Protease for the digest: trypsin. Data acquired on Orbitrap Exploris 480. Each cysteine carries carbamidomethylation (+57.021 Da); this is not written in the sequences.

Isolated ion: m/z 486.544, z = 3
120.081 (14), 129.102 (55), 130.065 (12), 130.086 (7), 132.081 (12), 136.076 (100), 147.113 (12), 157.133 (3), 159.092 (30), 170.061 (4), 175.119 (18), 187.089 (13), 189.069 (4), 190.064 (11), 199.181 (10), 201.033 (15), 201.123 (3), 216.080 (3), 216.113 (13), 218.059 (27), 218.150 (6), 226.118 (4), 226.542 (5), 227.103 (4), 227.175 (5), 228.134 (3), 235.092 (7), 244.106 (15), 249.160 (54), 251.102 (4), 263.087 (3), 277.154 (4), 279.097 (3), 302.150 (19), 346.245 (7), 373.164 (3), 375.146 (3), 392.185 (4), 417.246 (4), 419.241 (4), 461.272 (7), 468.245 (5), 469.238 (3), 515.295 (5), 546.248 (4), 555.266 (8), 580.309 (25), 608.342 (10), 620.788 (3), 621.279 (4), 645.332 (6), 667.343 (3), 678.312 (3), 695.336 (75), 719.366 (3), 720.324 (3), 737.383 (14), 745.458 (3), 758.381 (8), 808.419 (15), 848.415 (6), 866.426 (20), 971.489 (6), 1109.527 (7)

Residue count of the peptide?
The peptide is 12 residues long.

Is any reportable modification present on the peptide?
Negative.

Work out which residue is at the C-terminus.
That is lysine (K).

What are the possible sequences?
GCMGWEEFDKAK
Estimated confidence: 99%
Close rivals: none found

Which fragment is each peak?
* 147.113 = y1
* 218.150 = y2
* 346.245 = y3
* 461.272 = y4
* 608.342 = y5
* 737.383 = y6
* 866.426 = y7
* 1109.527 = y9
* 555.266 = y9^2
* 620.788 = y10^2
* 218.059 = b2
* 129.102 = y1-18
* 130.086 = y1-17
* 201.123 = y2-17
* 719.366 = y6-18
* 848.415 = y7-18
* 190.064 = a2
* 375.146 = internal MGW
* 120.081 = imm. F
* 159.092 = imm. W
Probable second peptide in the scan: YIDYLER [z=2] - y1 175.119, b2 277.154, b3 392.185, y3 417.246, y4 580.309, y5 695.336, y6 808.419